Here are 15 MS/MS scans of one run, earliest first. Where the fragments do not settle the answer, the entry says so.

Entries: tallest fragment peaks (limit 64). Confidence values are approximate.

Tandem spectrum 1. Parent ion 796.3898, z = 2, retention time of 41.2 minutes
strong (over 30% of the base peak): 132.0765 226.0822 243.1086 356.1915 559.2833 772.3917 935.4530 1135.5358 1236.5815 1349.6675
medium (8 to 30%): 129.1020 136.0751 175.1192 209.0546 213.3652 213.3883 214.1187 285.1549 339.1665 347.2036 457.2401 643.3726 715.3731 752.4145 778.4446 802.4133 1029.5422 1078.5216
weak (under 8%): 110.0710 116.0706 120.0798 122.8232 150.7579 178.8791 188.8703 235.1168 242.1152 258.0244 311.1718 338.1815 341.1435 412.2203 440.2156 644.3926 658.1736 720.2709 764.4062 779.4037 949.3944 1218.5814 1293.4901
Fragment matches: [(175.1192, "y1 +R"), (347.2036, "y3 +TA"), (559.2833, "y5 +PD"), (715.3731, "y7 +GV"), (772.3917, "y8 +G"), (935.4530, "y9 +Y"), (1078.5216, "y10 +E[Methyl]"), (1135.5358, "y11 +G"), (1236.5815, "y12 +T"), (1349.6675, "y13 +L"), (243.1086, "b2 +NQ"), (356.1915, "b3 +L"), (457.2401, "b4 +T"), (1218.5814, "y12-H2O"), (226.0822, "b2-NH3"), (338.1815, "b3-H2O"), (339.1665, "b3-NH3"), (440.2156, "b4-NH3"), (214.1187, "int. GGV"), (311.1718, "int. GGVP"), (136.0751, "Imm-Y")]
Potential peptides:
1. NQLTGE[Methyl]YGGVPDTAR | 0.90
Modifications: methylation on E6
Formula: C67H106N20O25
Measured neutral mass: 1590.765 Da

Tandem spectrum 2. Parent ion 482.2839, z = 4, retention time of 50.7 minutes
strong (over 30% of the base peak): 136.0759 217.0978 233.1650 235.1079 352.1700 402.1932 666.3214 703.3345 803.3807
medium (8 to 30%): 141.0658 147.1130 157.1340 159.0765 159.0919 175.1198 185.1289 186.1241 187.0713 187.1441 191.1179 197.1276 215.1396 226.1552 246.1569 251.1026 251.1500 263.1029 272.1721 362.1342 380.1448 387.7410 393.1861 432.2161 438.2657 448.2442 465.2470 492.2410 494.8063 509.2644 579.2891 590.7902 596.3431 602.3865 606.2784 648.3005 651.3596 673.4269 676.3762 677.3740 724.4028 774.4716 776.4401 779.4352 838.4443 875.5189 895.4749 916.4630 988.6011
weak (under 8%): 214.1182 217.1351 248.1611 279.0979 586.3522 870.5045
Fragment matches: [(147.1130, "y1 +K"), (602.3865, "y5"), (673.4269, "y6 +A"), (774.4716, "y7 +T"), (387.7410, "y7++"), (875.5189, "y8 +T"), (438.2657, "y8++"), (988.6011, "y9 +L"), (494.8063, "y9++"), (226.1552, "b2 +KP"), (596.3431, "b5 +QEL"), (724.4028, "b6 +Q"), (838.4443, "b7 +N"), (465.2470, "b4-H2O")]
Potential peptides:
1. KPQELQNVLTTALKVDK via the M+1 peak | 0.99
Modifications: none
Formula: C85H149N23O27
Measured neutral mass: 1925.106 Da (M+1 peak)

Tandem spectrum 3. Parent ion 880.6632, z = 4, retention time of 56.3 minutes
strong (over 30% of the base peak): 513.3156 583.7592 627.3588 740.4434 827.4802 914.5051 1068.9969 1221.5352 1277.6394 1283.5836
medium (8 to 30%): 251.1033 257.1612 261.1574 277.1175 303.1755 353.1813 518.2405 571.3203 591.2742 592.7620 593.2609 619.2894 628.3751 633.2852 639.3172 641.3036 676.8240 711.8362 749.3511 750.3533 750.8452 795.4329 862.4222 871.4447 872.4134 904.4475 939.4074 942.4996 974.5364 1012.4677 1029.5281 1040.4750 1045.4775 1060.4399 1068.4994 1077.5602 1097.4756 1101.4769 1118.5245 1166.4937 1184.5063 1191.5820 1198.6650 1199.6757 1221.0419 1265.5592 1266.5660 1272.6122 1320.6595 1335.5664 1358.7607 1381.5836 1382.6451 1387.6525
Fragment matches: [(303.1755, "y2 +QR"), (513.3156, "y4 +PI"), (257.1612, "y4++"), (627.3588, "y5 +N"), (740.4434, "y6 +L"), (827.4802, "y7 +S"), (914.5051, "y8 +S"), (1077.5602, "y9 +Y"), (1320.6595, "y12 +AGD"), (1068.9969, "y21++"), (1118.5245, "y22++ +V"), (277.1175, "b2 +FE"), (939.4074, "b8"), (1040.4750, "b9 +T"), (1097.4756, "b10 +G"), (1184.5063, "b11 +S"), (592.7620, "b11++"), (1283.5836, "b12 +V"), (1382.6451, "b13 +V"), (1221.5352, "b25++"), (1166.4937, "b11-H2O"), (583.7592, "b11-H2O++"), (1265.5592, "b12-H2O"), (1266.5660, "b12-NH3"), (633.2852, "b12-H2O++"), (711.8362, "b14-NH3++"), (1381.5836, "b28-NH3++"), (1012.4677, "a9"), (251.1033, "int. YS"), (593.2609, "b11++ 13C")]
Potential peptides:
1. FEGPNHWATGSVVGGDAN[Deamidated]KGTDAGDYSSLNPIQR via the M+1 peak | 0.80
2. FEGPNHWATGSVVGGDANKGTDAGDYSSLNPIQR via the M+2 peak | 0.10
The extra dalton could be deamidation or an isotope peak.
Measured neutral mass: 3518.624 Da (M+1 peak)

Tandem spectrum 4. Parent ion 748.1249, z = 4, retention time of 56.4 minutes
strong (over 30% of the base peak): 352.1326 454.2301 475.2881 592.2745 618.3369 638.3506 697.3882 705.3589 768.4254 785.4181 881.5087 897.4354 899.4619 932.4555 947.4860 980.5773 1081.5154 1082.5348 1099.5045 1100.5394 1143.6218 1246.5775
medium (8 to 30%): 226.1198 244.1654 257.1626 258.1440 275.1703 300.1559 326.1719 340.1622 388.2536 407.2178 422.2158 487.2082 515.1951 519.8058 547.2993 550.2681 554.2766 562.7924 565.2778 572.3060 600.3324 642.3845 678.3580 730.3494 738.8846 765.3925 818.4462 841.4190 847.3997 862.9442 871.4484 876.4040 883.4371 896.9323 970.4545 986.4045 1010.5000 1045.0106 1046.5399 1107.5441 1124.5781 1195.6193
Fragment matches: [(275.1703, "y2 +QK"), (388.2536, "y3 +L"), (475.2881, "y4 +S"), (638.3506, "y5 +Y"), (785.4181, "y6 +F"), (899.4619, "y7 +N"), (1124.5781, "y9 +PQ"), (562.7924, "y9++"), (1195.6193, "y10 +A"), (871.4484, "y16++"), (678.3580, "b6"), (841.4190, "b7 +Y"), (970.4545, "b8 +E"), (1099.5045, "b9 +E"), (1246.5775, "b10 +F"), (847.3997, "b15++"), (565.2778, "b15+++"), (896.9323, "b16++ +V"), (932.4555, "b17++ +A"), (1045.0106, "b19++ +PQ"), (257.1626, "y2-H2O"), (258.1440, "y2-NH3"), (1010.5000, "y8-NH3"), (1107.5441, "y9-NH3"), (554.2766, "y9-NH3++"), (862.9442, "y16-NH3++"), (226.1198, "int. PQ"), (300.1559, "int. GIE"), (340.1622, "int. PQN"), (547.2993, "int. PVGHGV"), (897.4354, "b16++ 13C")]
Potential peptides:
1. LGIEHQYEEFPVGHGVAPQNFYSLQK via the M+2 peak | 0.99
Modifications: none
Formula: C138H199N35O40
Measured neutral mass: 2988.470 Da (M+2 peak)

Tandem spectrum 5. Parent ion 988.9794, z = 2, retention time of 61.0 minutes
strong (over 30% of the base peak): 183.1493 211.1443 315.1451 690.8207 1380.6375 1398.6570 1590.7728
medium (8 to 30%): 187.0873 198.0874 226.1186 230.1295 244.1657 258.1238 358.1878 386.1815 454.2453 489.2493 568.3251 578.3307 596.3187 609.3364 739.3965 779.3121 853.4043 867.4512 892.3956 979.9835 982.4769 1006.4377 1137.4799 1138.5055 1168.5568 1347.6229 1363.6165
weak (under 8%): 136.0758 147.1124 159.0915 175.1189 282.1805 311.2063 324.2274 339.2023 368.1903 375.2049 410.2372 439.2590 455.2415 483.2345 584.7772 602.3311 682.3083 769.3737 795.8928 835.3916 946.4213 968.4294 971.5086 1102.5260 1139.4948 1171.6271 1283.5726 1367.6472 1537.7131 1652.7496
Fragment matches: [(147.1124, "y1 +K"), (244.1657, "y2 +P"), (375.2049, "y3 +M"), (489.2493, "y4 +N"), (602.3311, "y5 +I"), (739.3965, "y6 +H"), (867.4512, "y7 +Q"), (982.4769, "y8 +D"), (1168.5568, "y9 +W"), (584.7772, "y9++"), (1283.5726, "y10 +D"), (1380.6375, "y11 +P"), (690.8207, "y11++"), (1590.7728, "y13 +PI"), (795.8928, "y13++"), (258.1238, "b2 +AW"), (315.1451, "b3 +G"), (386.1815, "b4 +A"), (483.2345, "b5 +P"), (596.3187, "b6 +I"), (1363.6165, "y11-NH3"), (682.3083, "y11-NH3++"), (230.1295, "a2"), (358.1878, "a4"), (455.2415, "a5"), (568.3251, "a6"), (183.1493, "int. PI-CO"), (211.1443, "int. PI"), (226.1186, "int. GAP"), (282.1805, "int. API"), (339.2023, "int. GAPI"), (779.3121, "int. PDWDQH"), (159.0915, "Imm-W")]
Potential peptides:
1. AWGAPIPDWDQHINMPK via the M+1 peak | 0.99
Modifications: none
Formula: C91H130N24O24S
Measured neutral mass: 1975.944 Da (M+1 peak)

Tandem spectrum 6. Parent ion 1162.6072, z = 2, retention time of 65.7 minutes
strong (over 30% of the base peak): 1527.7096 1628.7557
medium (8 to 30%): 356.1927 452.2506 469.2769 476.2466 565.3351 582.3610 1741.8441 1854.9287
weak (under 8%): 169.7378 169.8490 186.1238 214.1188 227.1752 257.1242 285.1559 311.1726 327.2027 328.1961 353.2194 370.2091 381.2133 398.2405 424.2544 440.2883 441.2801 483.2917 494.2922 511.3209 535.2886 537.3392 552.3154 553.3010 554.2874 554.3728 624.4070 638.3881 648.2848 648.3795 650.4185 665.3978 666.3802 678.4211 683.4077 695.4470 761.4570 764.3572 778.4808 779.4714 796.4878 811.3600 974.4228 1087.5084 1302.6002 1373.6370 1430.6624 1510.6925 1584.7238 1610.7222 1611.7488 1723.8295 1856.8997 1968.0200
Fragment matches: [(476.2466, "y4"), (811.3600, "y7 +YGD"), (974.4228, "y8 +Y"), (1087.5084, "y9 +I"), (1302.6002, "y11 +SQ"), (1373.6370, "y12 +A"), (1430.6624, "y13 +G"), (1527.7096, "y14 +P"), (764.3572, "y14++"), (1628.7557, "y15 +T"), (1741.8441, "y16 +L"), (1854.9287, "y17 +L"), (1968.0200, "y18 +L"), (257.1242, "b3 +AAN"), (356.1927, "b4 +V"), (469.2769, "b5 +L"), (582.3610, "b6 +L"), (695.4470, "b7 +L"), (796.4878, "b8 +T"), (1510.6925, "y14-NH3"), (1723.8295, "y16-H2O"), (452.2506, "b5-NH3"), (565.3351, "b6-NH3"), (678.4211, "b7-NH3"), (778.4808, "b8-H2O"), (779.4714, "b8-NH3"), (328.1961, "a4"), (441.2801, "a5"), (186.1238, "int. NV-CO"), (214.1188, "int. NV"), (227.1752, "int. LL"), (285.1559, "int. ANV"), (327.2027, "int. NVL"), (398.2405, "int. ANVL"), (440.2883, "int. NVLL")]
Potential peptides:
1. AANVLLLTPGASQIYYGDETAR via the M+1 peak | 0.99
Modifications: none
Formula: C103H163N27O34
Measured neutral mass: 2323.200 Da (M+1 peak)

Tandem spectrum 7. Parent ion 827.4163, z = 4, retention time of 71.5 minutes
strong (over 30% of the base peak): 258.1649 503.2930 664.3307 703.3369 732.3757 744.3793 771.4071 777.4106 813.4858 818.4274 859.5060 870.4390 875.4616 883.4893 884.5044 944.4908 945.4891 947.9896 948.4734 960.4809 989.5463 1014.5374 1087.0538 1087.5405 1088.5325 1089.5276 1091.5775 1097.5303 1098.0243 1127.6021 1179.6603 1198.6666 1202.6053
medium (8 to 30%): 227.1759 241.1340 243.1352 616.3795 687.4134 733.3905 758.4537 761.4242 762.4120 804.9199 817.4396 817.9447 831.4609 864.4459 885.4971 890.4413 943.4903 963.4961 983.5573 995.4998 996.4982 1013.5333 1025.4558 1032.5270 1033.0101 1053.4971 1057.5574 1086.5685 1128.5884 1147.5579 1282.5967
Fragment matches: [(813.4858, "y7"), (1086.5685, "y19++"), (1202.6053, "y21++ +TM")]
Potential peptides:
1. AAEGAALGTGTTMDYEMIGGTHELLPNLTLQK via the M+3 peak | 0.40
Measured neutral mass: 3305.636 Da (M+3 peak)

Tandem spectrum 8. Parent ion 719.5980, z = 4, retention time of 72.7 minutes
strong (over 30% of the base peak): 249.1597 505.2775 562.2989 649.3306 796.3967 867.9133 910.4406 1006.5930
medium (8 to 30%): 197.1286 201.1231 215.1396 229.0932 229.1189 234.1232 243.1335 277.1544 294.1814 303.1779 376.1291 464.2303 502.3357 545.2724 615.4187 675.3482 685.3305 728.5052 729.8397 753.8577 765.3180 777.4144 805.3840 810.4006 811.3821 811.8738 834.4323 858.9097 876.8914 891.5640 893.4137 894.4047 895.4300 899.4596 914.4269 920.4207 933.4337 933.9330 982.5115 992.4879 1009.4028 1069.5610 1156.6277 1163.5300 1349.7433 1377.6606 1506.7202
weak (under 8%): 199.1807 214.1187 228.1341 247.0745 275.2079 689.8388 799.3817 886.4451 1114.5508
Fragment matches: [(294.1814, "y2 +FK"), (505.2775, "y4 +PN"), (562.2989, "y5 +G"), (649.3306, "y6 +S"), (796.3967, "y7 +F"), (910.4406, "y8 +N"), (277.1544, "b2 +YL"), (805.3840, "b6"), (920.4207, "b7 +D"), (1163.5300, "b9 +KD"), (1377.6606, "b11 +TL"), (1506.7202, "b12 +E"), (753.8577, "b12++"), (810.4006, "b13++ +I"), (867.9133, "b14++ +D"), (933.4337, "b15++ +M"), (545.2724, "y5-NH3"), (893.4137, "y8-NH3"), (992.4879, "y9-NH3"), (858.9097, "b14-H2O++"), (249.1597, "a2"), (197.1286, "int. TL-H2O"), (201.1231, "int. ID-CO"), (214.1187, "int. VN"), (215.1396, "int. TL"), (229.1189, "int. ID"), (243.1335, "int. LE"), (247.0745, "int. DM"), (933.9330, "b15++ 13C")]
Potential peptides:
1. YLYDHIDKDTLEIDMVNFSGPNFK via the M+1 peak | 0.99
Modifications: none
Formula: C131H192N30O41S
Measured neutral mass: 2874.363 Da (M+1 peak)

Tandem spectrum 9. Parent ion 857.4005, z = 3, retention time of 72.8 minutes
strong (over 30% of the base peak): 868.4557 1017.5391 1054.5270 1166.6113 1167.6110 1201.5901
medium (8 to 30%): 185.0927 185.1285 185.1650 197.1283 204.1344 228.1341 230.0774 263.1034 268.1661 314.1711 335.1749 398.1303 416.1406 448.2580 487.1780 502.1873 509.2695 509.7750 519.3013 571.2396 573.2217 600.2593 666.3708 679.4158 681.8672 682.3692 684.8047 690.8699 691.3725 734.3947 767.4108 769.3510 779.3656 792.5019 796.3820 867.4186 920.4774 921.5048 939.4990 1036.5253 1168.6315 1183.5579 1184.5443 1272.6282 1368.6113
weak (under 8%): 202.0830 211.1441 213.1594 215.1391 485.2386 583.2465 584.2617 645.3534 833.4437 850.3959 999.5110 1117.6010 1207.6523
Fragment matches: [(204.1344, "y2 +GK"), (335.1749, "y3 +M"), (448.2580, "y4 +L"), (519.3013, "y5 +A"), (666.3708, "y6 +F"), (767.4108, "y7 +T"), (868.4557, "y8 +T"), (939.4990, "y9 +A"), (1054.5270, "y10 +D"), (1201.5901, "y11 +F"), (1272.6282, "y12 +A"), (185.1285, "b2 +IA"), (314.1711, "b3 +E"), (485.2386, "b5 +GN"), (600.2593, "b6 +D"), (796.3820, "b8 +PV"), (867.4186, "b9 +A"), (1368.6113, "b14"), (1036.5253, "y10-H2O"), (779.3656, "b8-NH3"), (850.3959, "b9-NH3"), (197.1283, "int. PV"), (202.0830, "int. ND-CO"), (230.0774, "int. ND"), (263.1034, "int. FD"), (268.1661, "int. PVA"), (416.1406, "int. EGND")]
Potential peptides:
1. IAEGNDPVASN[Deamidated]NNAFDATTFALMGK via the M+1 peak | 0.40
2. IAEGNDPVASNN[Deamidated]NAFDATTFALMGK via the M+1 peak | 0.30
3. IAEGNDPVASNNN[Deamidated]AFDATTFALMGK via the M+1 peak | 0.15
Measured neutral mass: 2569.180 Da (M+1 peak)

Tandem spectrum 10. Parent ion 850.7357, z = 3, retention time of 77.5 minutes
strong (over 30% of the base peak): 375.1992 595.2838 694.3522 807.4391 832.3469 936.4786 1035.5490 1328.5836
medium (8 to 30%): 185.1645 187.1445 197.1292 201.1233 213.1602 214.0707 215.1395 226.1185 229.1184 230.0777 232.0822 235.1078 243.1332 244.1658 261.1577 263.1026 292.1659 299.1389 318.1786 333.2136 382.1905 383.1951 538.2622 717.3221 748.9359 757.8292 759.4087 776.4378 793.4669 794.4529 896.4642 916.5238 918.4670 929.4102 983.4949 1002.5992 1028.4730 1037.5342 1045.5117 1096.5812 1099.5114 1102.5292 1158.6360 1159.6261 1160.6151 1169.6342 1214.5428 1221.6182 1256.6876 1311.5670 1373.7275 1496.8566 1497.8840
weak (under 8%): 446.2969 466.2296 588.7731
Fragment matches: [(261.1577, "y2 +NK"), (318.1786, "y3 +G"), (375.1992, "y4 +G"), (538.2622, "y5 +Y"), (595.2838, "y6 +G"), (694.3522, "y7 +V"), (807.4391, "y8 +L"), (936.4786, "y9 +E"), (1035.5490, "y10 +V"), (1221.6182, "y11 +W"), (263.1026, "b2 +DF"), (717.3221, "b5 +YKY"), (832.3469, "b6 +D"), (929.4102, "b7 +P"), (1028.4730, "b8 +V"), (1099.5114, "b9 +A"), (1214.5428, "b10 +D"), (1328.5836, "b11 +N"), (757.8292, "b12++ +W"), (918.4670, "y9-H2O"), (1311.5670, "b11-NH3"), (235.1078, "a2"), (185.1645, "int. LV-CO"), (197.1292, "int. PV"), (201.1233, "int. VE-CO"), (213.1602, "int. LV"), (215.1395, "int. EL-CO"), (229.1184, "int. VE"), (230.0777, "int. DN"), (243.1332, "int. EL"), (292.1659, "int. YK"), (383.1951, "int. DPVA")]
Potential peptides:
1. DFYKYDPVADNWVELVGYGGNK via the M+1 peak | 0.99
Modifications: none
Formula: C119H165N27O36
Measured neutral mass: 2549.185 Da (M+1 peak)

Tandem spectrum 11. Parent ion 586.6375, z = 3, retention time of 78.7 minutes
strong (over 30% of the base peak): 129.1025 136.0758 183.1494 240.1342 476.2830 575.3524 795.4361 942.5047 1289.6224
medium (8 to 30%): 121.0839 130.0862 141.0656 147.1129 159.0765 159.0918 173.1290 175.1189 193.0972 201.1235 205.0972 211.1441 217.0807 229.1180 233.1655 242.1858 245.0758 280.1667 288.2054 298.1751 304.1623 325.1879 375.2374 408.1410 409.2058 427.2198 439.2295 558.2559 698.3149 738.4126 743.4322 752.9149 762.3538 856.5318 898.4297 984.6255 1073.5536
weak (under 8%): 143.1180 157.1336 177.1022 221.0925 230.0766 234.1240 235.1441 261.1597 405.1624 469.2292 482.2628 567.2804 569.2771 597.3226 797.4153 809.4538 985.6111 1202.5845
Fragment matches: [(175.1189, "y1 +R"), (288.2054, "y2 +L"), (375.2374, "y3 +S"), (476.2830, "y4 +T"), (575.3524, "y5 +V"), (738.4126, "y6 +Y"), (795.4361, "y7 +G"), (942.5047, "y8 +F"), (1073.5536, "y9 +M"), (1202.5845, "y10 +E"), (1289.6224, "y11 +S"), (159.0765, "b2 +GT"), (141.0656, "b2-H2O"), (240.1342, "b3-H2O"), (173.1290, "int. TV-CO"), (177.1022, "int. FG-CO"), (183.1494, "int. PL-CO"), (193.0972, "int. GY-CO"), (201.1235, "int. TV"), (205.0972, "int. FG"), (211.1441, "int. PL"), (217.0807, "int. SE"), (221.0925, "int. GY"), (280.1667, "int. TVP-H2O"), (298.1751, "int. TVP"), (427.2198, "int. PLSE"), (558.2559, "int. PLSEM"), (136.0758, "Imm-Y")]
Potential peptides:
1. GTVPLSEMFGYVTSLR via the M+1 peak | 0.99
Modifications: none
Formula: C79H125N19O24S
Measured neutral mass: 1756.891 Da (M+1 peak)

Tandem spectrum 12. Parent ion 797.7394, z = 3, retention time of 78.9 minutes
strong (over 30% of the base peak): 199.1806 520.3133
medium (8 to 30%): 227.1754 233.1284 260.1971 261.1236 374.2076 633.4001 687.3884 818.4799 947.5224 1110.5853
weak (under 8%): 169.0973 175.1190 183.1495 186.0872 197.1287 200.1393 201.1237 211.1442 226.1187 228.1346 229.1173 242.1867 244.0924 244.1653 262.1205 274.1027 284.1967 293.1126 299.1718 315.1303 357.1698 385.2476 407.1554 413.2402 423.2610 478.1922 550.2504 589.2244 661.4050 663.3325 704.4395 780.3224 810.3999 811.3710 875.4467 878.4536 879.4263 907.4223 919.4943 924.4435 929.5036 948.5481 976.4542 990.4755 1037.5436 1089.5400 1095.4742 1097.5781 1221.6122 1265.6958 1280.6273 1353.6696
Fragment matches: [(260.1971, "y2 +LK"), (423.2610, "y3 +Y"), (520.3133, "y4 +P"), (633.4001, "y5 +I"), (704.4395, "y6 +A"), (818.4799, "y7 +N"), (947.5224, "y8 +E"), (1110.5853, "y9 +Y"), (1353.6696, "y11 +DQ"), (227.1754, "b2 +II"), (284.1967, "b3 +G"), (413.2402, "b4 +E"), (663.3325, "b6 +SY"), (810.3999, "b7 +F"), (924.4435, "b8 +N"), (1037.5436, "b9 +L"), (1280.6273, "b11 +DQ"), (242.1867, "y2-H2O"), (929.5036, "y8-H2O"), (1221.6122, "y10-NH3"), (907.4223, "b8-NH3"), (199.1806, "a2"), (385.2476, "a4"), (183.1495, "int. IP-CO"), (186.0872, "int. NA"), (200.1393, "int. NL-CO"), (201.1237, "int. LD-CO"), (211.1442, "int. IP"), (228.1346, "int. NL"), (229.1173, "int. LD"), (233.1284, "int. PY-CO"), (244.0924, "int. DQ"), (261.1236, "int. PY"), (262.1205, "int. FN"), (274.1027, "int. GES"), (293.1126, "int. YE"), (299.1718, "int. NAI"), (315.1303, "int. ENA"), (374.2076, "int. IPY"), (407.1554, "int. DQY"), (478.1922, "int. YENA")]
Potential peptides:
1. IIGESYFNLDQYENAIPYLK via the M+1 peak | 0.99
Modifications: none
Formula: C112H164N24O34
Measured neutral mass: 2390.196 Da (M+1 peak)

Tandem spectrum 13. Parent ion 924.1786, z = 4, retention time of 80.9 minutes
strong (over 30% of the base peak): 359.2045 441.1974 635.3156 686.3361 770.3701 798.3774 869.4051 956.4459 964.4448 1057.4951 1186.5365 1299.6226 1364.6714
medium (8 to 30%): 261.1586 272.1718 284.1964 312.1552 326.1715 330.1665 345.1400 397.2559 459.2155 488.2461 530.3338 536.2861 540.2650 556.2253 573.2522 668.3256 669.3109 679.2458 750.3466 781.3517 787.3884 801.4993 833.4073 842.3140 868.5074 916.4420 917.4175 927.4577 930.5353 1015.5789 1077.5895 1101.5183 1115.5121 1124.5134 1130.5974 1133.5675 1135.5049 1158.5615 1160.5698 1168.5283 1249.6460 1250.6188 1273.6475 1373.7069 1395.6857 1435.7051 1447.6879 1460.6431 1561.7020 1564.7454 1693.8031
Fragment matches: [(272.1718, "y2 +PR"), (359.2045, "y3 +S"), (488.2461, "y4 +E"), (635.3156, "y5 +F"), (798.3774, "y6 +Y"), (956.4459, "y8 +SA"), (1057.4951, "y9 +T"), (1186.5365, "y10 +E"), (1299.6226, "y11 +L"), (330.1665, "b3 +DLT"), (573.2522, "b5 +EN"), (686.3361, "b6 +I"), (787.3884, "b7 +T"), (781.3517, "y6-NH3"), (1168.5283, "y10-H2O"), (312.1552, "b3-H2O"), (441.1974, "b4-H2O"), (556.2253, "b5-NH3"), (668.3256, "b6-H2O"), (669.3109, "b6-NH3"), (916.4420, "b8-H2O"), (917.4175, "b8-NH3"), (261.1586, "int. FL"), (345.1400, "int. TEN")]
Potential peptides:
1. DLTENITFSSNNSATHSLQN[Deamidated]AFLETSAYFESPR via the M+1 peak | 0.25
2. DLTENITFSSNN[Deamidated]SATHSLQNAFLETSAYFESPR via the M+1 peak | 0.25
3. DLTENITFSSN[Deamidated]NSATHSLQNAFLETSAYFESPR via the M+1 peak | 0.25
4. DLTENITFSSNNSATHSLQNAFLETSAYFESPR via the M+2 peak | 0.05
The extra dalton could be deamidation or an isotope peak.
Measured neutral mass: 3692.685 Da (M+1 peak)

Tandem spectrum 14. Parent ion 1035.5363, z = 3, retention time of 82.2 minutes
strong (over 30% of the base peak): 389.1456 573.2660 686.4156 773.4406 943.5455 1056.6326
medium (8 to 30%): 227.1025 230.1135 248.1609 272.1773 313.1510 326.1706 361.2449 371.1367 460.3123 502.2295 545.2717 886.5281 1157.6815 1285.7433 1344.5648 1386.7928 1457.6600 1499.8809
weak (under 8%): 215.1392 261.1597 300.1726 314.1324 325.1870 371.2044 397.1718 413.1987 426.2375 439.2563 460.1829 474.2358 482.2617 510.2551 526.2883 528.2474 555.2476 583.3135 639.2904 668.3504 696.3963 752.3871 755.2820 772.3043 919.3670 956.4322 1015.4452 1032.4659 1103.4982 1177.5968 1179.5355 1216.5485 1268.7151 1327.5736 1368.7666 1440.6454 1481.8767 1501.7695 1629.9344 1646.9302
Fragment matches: [(248.1609, "y2 +TK"), (361.2449, "y3 +L"), (460.3123, "y4 +V"), (686.4156, "y6 +PE"), (773.4406, "y7 +S"), (886.5281, "y8 +L"), (943.5455, "y9 +G"), (1056.6326, "y10 +L"), (1157.6815, "y11 +T"), (1285.7433, "y12 +Q"), (1386.7928, "y13 +T"), (1499.8809, "y14 +L"), (1646.9302, "y15 +F"), (389.1456, "b3 +SDW"), (502.2295, "b4 +I"), (573.2660, "b5 +A"), (1344.5648, "b12"), (1457.6600, "b13 +L"), (1268.7151, "y12-NH3"), (1368.7666, "y13-H2O"), (1481.8767, "y14-H2O"), (1629.9344, "y15-NH3"), (371.1367, "b3-H2O"), (555.2476, "b5-H2O"), (668.3504, "b6-H2O"), (1440.6454, "b13-NH3"), (474.2358, "a4"), (545.2717, "a5"), (215.1392, "int. LT"), (227.1025, "int. PE"), (230.1135, "int. TQ"), (261.1597, "int. LF"), (272.1773, "int. WI-CO"), (300.1726, "int. WI"), (314.1324, "int. SPE"), (326.1706, "int. PEV"), (439.2563, "int. PEVL")]
Potential peptides:
1. SDWIALDDNGEQLFLTQTLGLSPEVLTK via the M+1 peak | 0.99
Modifications: none
Formula: C139H219N33O47
Measured neutral mass: 3103.587 Da (M+1 peak)

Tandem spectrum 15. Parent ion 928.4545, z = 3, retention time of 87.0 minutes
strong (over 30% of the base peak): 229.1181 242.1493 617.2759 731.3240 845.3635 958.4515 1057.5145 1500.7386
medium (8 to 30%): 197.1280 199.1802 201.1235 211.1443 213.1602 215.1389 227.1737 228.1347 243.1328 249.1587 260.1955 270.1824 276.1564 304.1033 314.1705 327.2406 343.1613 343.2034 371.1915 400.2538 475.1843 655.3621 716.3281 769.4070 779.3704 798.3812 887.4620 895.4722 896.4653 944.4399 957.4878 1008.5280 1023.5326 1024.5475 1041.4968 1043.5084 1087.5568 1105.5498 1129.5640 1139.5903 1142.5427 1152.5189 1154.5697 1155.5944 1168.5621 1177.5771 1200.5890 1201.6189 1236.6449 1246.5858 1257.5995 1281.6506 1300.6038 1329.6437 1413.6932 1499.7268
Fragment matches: [(276.1564, "y2 +EK"), (617.2759, "y5 +PEN[Deamidated]"), (731.3240, "y6 +N"), (958.4515, "y8 +IN"), (1057.5145, "y9 +V"), (1300.6038, "y11 +DQ"), (1413.6932, "y12 +I"), (270.1824, "b3 +GLV"), (716.3281, "b7"), (845.3635, "b8 +E"), (944.4399, "b9 +V"), (1043.5084, "b10 +V"), (1257.5995, "b12 +VD"), (1168.5621, "y10-NH3"), (314.1705, "int. VVD"), (343.1613, "int. DQV"), (475.1843, "int. DMEV")]
Potential peptides:
1. GLVEADMEVVVDLIDQVINNPEN[Deamidated]EK | 0.95
Modifications: deamidation on N23
Formula: C119H195N29O45S
Measured neutral mass: 2782.342 Da

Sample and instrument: Origin (species): Maribacter sp. MAR_2009_72. The study asks how particle-associated Maribacter strains degrade laminarin without a canonical polysaccharide utilization locus. Maribacter sp. MAR_2009_72 was grown on limiting casamino acids alone or with added laminarin, glucose or galactose, in triplicate cultures, and whole-cell proteomes were compared. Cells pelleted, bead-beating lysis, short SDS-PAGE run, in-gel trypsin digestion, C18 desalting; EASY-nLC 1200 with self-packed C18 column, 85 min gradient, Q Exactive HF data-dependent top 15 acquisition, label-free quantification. Experimental condition: strain: MAR_2009_72 (DSM 29384); material: cells; medium: HaHa_100V with 0.3 g/L casamino acids; treatment: galactose; dose: 2 g/L; time: harvest at OD600 0.25. The peptides come from proteins digested with trypsin. Fragment spectra were generated by HCD and measured on Q Exactive HF.